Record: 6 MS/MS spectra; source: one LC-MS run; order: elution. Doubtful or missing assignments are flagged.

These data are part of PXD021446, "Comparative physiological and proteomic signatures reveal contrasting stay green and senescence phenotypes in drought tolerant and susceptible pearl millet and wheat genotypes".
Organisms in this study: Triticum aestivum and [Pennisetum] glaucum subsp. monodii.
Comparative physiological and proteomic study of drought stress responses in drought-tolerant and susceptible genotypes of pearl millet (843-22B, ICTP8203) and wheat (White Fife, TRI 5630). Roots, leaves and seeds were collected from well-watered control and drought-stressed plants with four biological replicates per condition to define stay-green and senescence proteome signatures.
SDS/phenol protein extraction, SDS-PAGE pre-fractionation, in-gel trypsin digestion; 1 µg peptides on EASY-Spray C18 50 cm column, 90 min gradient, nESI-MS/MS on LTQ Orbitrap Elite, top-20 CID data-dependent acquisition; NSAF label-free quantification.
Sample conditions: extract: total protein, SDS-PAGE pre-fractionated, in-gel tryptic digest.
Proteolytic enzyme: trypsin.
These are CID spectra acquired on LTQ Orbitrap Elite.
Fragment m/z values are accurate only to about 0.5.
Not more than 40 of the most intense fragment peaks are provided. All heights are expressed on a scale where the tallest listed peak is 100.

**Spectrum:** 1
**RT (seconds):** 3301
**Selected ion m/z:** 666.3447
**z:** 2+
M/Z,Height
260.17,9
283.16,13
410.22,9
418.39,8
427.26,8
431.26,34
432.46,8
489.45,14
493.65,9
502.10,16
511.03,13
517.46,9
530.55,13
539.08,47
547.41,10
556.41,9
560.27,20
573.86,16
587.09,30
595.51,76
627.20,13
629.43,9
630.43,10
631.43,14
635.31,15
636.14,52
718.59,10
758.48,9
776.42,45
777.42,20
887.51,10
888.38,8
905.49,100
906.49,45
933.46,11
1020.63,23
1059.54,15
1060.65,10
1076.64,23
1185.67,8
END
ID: AAIK(+43.01)EESEGNLK (0.90)
Theoretical neutral mass: 1330.6729 Da; Matched intensity: 62%; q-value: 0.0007
Annotation: 260.17 (y2) | 410.22 (b4-NH3) | 427.26 (b4) | 431.26 (y4) | 539.08 (y9++) | 556.41 (b5) | 560.27 (y5) | 595.51 (y10++) | 629.43 (y6-H2O) | 758.48 (y7-H2O) | 776.42 (y7) | 777.42 (y7 13C) | 887.51 (y8-H2O) | 905.49 (y8) | 906.49 (y8 13C) | 1059.54 (y9-NH3) | 1060.65 (y9-NH3 13C) | 1076.64 (y9) | 1185.67 (b11)

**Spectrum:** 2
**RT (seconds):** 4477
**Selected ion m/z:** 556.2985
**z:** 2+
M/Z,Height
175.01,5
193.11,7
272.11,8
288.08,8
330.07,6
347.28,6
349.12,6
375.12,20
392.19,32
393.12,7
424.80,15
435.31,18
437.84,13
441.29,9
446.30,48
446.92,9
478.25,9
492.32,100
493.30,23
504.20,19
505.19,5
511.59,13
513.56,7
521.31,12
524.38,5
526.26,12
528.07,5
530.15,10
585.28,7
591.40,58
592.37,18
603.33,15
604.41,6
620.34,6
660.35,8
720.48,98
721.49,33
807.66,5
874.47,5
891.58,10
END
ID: unassigned

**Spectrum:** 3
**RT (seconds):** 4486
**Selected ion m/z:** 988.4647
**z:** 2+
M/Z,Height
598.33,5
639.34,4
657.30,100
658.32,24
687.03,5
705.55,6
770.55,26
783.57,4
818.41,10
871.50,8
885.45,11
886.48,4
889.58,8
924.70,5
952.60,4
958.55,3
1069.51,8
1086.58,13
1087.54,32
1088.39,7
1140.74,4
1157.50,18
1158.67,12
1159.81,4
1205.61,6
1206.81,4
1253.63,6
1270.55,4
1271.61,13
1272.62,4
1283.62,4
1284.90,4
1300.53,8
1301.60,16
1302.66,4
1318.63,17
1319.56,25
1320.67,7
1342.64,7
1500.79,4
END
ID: DSTTASAALAN(+0.98)SDLPGPGSSR (0.85)
Theoretical neutral mass: 1974.9130 Da; Matched intensity: 71%; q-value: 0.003
Annotation: 639.34 (y7-H2O) | 657.30 (y7) | 658.32 (y7 13C) | 770.55 (y8) | 818.41 (b9) | 871.50 (b10-H2O) | 885.45 (y9) | 886.48 (y9 13C) | 889.58 (b10) | 1069.51 (y11-H2O) | 1087.54 (y11) | 1088.39 (y11 13C) | 1253.63 (y13-H2O) | 1271.61 (y13) | 1272.62 (y13 13C) | 1301.60 (b14-H2O) | 1319.56 (b14) | 1320.67 (b14 13C) | 1342.64 (y14) | 1500.79 (y16)

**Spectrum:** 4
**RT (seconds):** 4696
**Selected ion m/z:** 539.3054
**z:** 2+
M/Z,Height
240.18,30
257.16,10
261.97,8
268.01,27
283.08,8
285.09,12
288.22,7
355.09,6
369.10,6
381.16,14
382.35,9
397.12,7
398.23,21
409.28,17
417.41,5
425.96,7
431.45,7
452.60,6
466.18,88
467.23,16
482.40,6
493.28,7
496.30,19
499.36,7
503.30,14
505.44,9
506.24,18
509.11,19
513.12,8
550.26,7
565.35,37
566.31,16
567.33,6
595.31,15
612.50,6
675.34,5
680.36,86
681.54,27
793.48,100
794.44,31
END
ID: K(+43.01)LIDVGFSR (0.90)
Theoretical neutral mass: 1076.5978 Da; Matched intensity: 76%
Annotation: 257.16 (a2) | 261.97 (y2) | 268.01 (b2-NH3) | 283.08 (y5++) | 285.09 (b2) | 381.16 (b3-NH3) | 397.12 (y7++) | 398.23 (b3) | 409.28 (y3) | 466.18 (y4) | 467.23 (y4 13C) | 496.30 (b4-NH3) | 513.12 (b4) | 565.35 (y5) | 566.31 (y5 13C) | 595.31 (b5-NH3) | 612.50 (b5) | 680.36 (y6) | 681.54 (y6 13C) | 793.48 (y7) | 794.44 (y7 13C)

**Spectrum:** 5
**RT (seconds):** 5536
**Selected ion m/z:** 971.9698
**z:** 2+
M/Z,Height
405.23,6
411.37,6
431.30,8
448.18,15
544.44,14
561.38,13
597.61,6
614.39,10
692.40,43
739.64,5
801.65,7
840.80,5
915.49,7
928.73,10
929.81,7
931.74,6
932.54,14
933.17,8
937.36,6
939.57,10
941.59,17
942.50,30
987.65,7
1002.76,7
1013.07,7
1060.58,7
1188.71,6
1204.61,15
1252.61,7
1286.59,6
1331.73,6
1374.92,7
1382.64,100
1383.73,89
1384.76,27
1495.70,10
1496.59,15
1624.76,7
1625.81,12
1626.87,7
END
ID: FK(+43.01)ELPPSDADWYYIR (0.25); alternatively (+43.01)-FKELPPSDADWYYIR (0.10)
Too few site-determining ions to place the modification firmly.
Annotation (first sequence): 431.30 (b3-NH3) | 448.18 (b3) | 544.44 (b4-NH3) | 561.38 (b4) | 614.39 (y4) | 915.49 (y6) | 939.57 (b8-H2O) | 1188.71 (y9) | 1382.64 (y11) | 1383.73 (y11 13C) | 1495.70 (y12) | 1624.76 (y13)

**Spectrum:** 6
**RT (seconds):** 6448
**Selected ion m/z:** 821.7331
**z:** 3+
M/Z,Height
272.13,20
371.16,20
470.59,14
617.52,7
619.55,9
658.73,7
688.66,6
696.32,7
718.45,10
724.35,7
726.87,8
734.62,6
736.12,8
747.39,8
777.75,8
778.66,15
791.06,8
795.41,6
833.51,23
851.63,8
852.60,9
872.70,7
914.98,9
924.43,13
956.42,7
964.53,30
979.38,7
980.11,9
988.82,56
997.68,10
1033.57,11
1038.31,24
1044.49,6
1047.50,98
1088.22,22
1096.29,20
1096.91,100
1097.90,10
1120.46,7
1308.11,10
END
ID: YSQK(+43.01)DWLSSYESLDTFVVPR (0.25); alternatively (+43.01)-YSQKDWLSSYESLDTFVVPR (0.10)
Too few site-determining ions to place the modification firmly.
Annotation (first sequence): 272.13 (y2) | 371.16 (y3) | 470.59 (y4) | 617.52 (y5) | 718.45 (y6) | 833.51 (y7) | 851.63 (b6) | 914.98 (b15-H2O++) | 964.53 (b7) | 988.82 (b16-H2O++) | 997.68 (b16++) | 1033.57 (y9) | 1096.91 (b18++) | 1120.46 (b9-H2O)